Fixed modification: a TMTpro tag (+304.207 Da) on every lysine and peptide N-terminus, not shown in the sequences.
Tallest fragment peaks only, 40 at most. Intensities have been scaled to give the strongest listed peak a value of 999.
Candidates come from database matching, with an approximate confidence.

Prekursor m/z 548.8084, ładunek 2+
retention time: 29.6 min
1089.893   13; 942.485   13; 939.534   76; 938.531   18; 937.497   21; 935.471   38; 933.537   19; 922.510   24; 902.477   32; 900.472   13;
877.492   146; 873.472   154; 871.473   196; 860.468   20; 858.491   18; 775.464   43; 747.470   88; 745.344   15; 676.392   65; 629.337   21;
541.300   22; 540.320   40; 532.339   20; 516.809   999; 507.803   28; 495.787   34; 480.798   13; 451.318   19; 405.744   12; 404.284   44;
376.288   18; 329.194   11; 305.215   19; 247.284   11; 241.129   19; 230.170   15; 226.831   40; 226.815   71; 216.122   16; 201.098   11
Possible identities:
1. VQSGVM[Oxidation]R (prob. 90%)
Calculated mass: 1095.6031 Da
Matched intensity: 54%
Backbone bonds with an ion: 5 of 6
Species: Bdellovibrio bacteriovorus
Order not fixed by the main ion series: S3-G4
Peak labels: intact tag 305.215, a1 376.288, b1 404.284, prec-CH4SO++ 516.809, b2 532.339, y6-CH4SO 629.337, b4 676.392, a5 747.470, b5 775.464, b6 922.510

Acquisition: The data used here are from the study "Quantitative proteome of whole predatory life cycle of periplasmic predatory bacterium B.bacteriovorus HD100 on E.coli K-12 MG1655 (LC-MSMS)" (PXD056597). Taxonomy: Bdellovibrio bacteriovorus HD100. The sample: strain: HD100 and K-12 MG1655; material: cell pellet; genotype: wild type; medium: Ca/HEPES buffer. Digestion: trypsin. The data come from Orbitrap Fusion Lumos.